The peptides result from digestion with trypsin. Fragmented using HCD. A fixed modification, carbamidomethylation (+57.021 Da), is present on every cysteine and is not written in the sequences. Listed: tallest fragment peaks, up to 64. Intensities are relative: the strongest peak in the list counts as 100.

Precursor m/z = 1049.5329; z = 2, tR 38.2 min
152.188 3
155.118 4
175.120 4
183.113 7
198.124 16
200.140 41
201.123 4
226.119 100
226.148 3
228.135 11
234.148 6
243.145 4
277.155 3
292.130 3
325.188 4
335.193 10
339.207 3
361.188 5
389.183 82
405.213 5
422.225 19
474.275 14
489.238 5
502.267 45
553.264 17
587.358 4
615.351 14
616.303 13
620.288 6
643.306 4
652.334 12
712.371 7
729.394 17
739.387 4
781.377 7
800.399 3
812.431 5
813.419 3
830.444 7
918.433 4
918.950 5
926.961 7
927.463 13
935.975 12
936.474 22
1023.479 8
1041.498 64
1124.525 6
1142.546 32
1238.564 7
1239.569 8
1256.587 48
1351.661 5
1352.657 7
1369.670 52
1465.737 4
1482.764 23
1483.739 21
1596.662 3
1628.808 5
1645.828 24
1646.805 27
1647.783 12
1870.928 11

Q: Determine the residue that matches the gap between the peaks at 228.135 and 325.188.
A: The residue matching the gap of 97.053 is proline (P), residue mass 97.053.

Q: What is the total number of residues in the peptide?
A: Number of residues: 18.

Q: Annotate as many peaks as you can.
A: int(PQ-CO) 198.124, a(2) 200.140, int(PQ) 226.119, b(2) 228.135, y(2) 234.148, int(YI) 277.155, int(QY) 292.130, b(3) 325.188, y(3) 335.193, int(IPQ) 339.207, int(PQY) 389.183, int(QYI) 405.213, y(4) 422.225, int(PYEV) 489.238, int(IPQY) 502.267, y(5) 553.264, int(PQYIL) 615.351, b(5) 616.303, y(11)-NH3^2 620.288, y(6) 652.334, b(6)-NH3 712.371, b(6) 729.394, y(7) 781.377, y(16)-H2O^2 926.961, y(16)-NH3^2 927.463, y(16)^2 935.975, y(16)^2 iso1 936.474, y(9)-H2O 1023.479, y(9) 1041.498, y(10)-H2O 1124.525, y(10) 1142.546, y(11)-H2O 1238.564, y(11)-NH3 1239.569, y(11) 1256.587, y(12)-H2O 1351.661, y(12)-NH3 1352.657, y(12) 1369.670, y(13)-NH3 1465.737, y(13) 1482.764, y(14)-NH3 1628.808, y(14) 1645.828, y(16) 1870.928

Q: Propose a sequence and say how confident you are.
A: NIPQYILNTPYEVMSTSK (99%)